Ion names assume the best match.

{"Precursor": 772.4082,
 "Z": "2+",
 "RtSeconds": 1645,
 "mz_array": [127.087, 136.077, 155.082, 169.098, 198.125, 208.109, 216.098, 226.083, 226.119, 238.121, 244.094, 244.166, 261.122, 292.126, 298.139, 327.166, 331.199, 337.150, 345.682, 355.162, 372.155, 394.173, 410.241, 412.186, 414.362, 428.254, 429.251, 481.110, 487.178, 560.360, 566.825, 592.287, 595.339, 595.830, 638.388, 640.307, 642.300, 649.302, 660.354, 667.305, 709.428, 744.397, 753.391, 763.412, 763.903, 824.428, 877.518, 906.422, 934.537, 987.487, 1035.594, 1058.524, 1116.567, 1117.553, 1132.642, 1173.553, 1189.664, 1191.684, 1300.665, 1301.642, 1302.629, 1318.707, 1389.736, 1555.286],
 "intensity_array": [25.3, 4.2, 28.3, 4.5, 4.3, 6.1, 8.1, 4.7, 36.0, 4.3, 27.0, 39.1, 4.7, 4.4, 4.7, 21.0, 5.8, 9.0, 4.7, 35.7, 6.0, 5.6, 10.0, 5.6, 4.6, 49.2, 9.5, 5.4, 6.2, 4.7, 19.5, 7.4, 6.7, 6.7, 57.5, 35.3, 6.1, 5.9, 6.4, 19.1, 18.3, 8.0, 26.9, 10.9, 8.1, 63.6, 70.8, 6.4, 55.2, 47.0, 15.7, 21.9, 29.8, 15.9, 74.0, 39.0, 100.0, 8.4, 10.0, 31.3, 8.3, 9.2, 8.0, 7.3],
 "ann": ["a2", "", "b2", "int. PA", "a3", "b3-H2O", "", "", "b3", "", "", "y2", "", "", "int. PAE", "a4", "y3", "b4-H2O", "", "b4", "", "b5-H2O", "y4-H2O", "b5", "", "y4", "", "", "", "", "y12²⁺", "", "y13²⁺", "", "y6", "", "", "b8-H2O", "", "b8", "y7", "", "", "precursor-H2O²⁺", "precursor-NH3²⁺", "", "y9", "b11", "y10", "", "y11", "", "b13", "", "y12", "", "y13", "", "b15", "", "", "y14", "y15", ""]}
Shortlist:
  GPAEGPTGPAAPLPSPK (confidence 0.99)
PTMs: none; Calculated monoisotopic mass: 1542.8042 Da; Precursor error: -1.5 ppm; Intensity explained: 65%; Bonds covered: 12 of 16; Source protein: G-protein coupled receptor 3 (GPR3, P46089); Residues: 25-41; Species: Homo sapiens

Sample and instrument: The sample material stems from Homo sapiens. Fragmentation was done with HCD.